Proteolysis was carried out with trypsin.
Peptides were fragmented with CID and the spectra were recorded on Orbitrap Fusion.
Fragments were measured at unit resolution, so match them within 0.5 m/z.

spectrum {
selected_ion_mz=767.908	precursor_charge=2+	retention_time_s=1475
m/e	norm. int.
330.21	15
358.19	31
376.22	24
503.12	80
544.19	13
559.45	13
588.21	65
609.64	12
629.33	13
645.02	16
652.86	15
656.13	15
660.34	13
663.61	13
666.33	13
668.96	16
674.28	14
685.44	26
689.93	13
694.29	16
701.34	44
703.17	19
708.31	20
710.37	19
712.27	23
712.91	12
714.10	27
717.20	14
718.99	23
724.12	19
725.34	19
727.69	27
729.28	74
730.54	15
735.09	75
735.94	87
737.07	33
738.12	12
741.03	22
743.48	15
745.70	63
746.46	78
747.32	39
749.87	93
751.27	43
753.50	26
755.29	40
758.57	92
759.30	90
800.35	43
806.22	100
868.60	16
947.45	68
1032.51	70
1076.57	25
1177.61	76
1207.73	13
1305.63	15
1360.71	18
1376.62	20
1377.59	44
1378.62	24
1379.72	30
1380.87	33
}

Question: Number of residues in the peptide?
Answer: It contains 11 residues.

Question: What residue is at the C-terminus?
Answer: R = arginine.

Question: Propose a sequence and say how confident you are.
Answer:
  (+229.16)-QTEFAPETGK(+42.01)R 99%

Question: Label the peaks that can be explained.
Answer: a1 at 330.21 | b1 at 358.19 | y4 at 503.12 | b3 at 588.21 | y6-NH3 at 712.27 | b4-H2O at 717.20 | y6 at 729.28 | b4 at 735.09 | precursor-H2O++ at 758.57 | y7 at 800.35 | b5 at 806.22 | y8 at 947.45 | b7 at 1032.51 | y9 at 1076.57 | y10 at 1177.61 | b10 at 1360.71

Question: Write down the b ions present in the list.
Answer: b1, b3, b4, b5, b7 and b10.